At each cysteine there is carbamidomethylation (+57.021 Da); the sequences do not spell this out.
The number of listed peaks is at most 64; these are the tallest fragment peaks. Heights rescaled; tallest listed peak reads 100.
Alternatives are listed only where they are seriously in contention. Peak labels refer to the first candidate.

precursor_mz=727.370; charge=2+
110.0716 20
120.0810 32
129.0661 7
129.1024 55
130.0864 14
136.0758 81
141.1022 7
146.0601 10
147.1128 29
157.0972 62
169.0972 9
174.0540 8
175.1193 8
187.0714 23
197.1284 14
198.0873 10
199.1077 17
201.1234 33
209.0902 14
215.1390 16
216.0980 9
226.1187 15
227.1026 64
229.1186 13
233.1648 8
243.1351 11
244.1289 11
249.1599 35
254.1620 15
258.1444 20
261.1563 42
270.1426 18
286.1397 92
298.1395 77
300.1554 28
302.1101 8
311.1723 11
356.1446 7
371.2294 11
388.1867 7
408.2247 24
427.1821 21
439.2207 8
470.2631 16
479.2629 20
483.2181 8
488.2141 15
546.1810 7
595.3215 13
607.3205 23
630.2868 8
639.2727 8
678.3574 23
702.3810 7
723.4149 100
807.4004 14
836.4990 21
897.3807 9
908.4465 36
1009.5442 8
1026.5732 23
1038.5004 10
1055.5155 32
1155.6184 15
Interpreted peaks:
b3: 286.1397
b2: 157.0972
a2: 129.1024
y2: 261.1563
y9: 908.4465
immonium F: 120.0810
y10: 1055.5155
y1: 147.1128
internal GEI: 300.1554
y3: 408.2247
y6: 607.3205
y7: 678.3574
y4: 479.2629
a3: 258.1444
y1-NH3: 130.0864
y8: 807.4004
y2-NH3: 244.1289
Putative peptide: VGEIFTEAGAAFNK
Assignment confidence: confident
Next best: -
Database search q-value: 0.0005
Neutral mass: 1452.725 Da

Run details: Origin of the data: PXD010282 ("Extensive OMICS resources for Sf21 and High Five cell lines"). Organisms in this study: Spodoptera frugiperda and Trichoplusia ni. Recorded for this sample: strain: Sf21; material: cells; extract: tryptic peptides, high pH reversed-phase prefractionated; method: MaxQuant Andromeda peak list, HCD FTMS. Proteins were cut into peptides with trypsin. Fragment m/z values are singly charged equivalents where a charge could be assigned, and as recorded otherwise.